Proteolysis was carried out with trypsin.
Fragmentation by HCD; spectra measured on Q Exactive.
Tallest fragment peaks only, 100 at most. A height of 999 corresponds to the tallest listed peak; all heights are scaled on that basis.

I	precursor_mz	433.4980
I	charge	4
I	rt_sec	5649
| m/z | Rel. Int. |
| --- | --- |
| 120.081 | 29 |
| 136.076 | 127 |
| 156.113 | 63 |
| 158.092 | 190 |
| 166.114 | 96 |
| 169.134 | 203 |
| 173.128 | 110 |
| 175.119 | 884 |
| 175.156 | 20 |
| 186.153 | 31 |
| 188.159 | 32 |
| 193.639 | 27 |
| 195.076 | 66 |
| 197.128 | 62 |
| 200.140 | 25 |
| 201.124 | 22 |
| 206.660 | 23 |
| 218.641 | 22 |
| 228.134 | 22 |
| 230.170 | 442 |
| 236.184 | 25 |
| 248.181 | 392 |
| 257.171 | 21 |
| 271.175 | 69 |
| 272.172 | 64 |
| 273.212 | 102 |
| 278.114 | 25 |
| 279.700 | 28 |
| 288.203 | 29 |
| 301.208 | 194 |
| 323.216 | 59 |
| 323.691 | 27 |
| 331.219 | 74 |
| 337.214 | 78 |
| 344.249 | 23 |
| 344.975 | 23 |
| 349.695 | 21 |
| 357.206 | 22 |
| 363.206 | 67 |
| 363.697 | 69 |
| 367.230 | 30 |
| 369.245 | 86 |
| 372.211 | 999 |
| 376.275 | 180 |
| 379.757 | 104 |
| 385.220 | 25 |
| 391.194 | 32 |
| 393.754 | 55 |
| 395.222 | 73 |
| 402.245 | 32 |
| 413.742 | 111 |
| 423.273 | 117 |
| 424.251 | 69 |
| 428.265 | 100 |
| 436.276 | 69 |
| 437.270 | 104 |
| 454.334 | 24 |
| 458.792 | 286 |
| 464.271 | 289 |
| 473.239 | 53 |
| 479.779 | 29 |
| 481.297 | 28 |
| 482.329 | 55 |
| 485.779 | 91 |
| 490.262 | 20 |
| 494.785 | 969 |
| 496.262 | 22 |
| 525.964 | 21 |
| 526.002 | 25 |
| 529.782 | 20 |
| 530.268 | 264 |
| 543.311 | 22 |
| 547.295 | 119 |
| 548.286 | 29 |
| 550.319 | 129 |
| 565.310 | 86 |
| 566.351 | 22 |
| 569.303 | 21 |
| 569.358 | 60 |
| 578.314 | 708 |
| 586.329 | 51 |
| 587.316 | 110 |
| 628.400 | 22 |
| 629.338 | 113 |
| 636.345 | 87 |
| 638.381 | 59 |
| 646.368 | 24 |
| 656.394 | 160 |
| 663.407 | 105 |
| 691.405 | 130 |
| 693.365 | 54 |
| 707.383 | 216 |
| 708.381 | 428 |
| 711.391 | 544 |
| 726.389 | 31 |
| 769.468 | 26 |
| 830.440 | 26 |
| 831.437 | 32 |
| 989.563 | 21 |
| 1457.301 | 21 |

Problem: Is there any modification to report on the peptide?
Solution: Yes. Modification(s): a TMT 6/10/11-plex tag on the N-terminus.

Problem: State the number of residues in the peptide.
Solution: It has 13 residues.

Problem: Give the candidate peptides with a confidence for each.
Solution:
- [TMT6plex]-RLSSLSDPVSERR - 99%

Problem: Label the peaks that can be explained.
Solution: 175.119 y1; 331.219 y2; 166.114 y2^2; 547.295 y4; 646.368 y5; 372.211 y6^2; 473.239 y8^2; 529.782 y9^2; 193.639 b1^2; 337.214 b4^2; 393.754 b5^2; 437.270 b6^2; 494.785 b7^2; 543.311 b8^2; 158.092 y1-NH3; 530.268 y4-NH3; 629.338 y5-NH3; 726.389 y6-NH3; 363.206 y6-H2O^2; 363.697 y6-NH3^2; 482.329 b2-NH3; 569.358 b3-NH3; 656.394 b4-NH3; 428.265 b6-H2O^2; 485.779 b7-H2O^2; 169.134 internal PV-CO; 173.128 internal LS-CO; 197.128 internal PV; 201.124 internal LS; 569.303 internal PVSER; 230.170 whole tag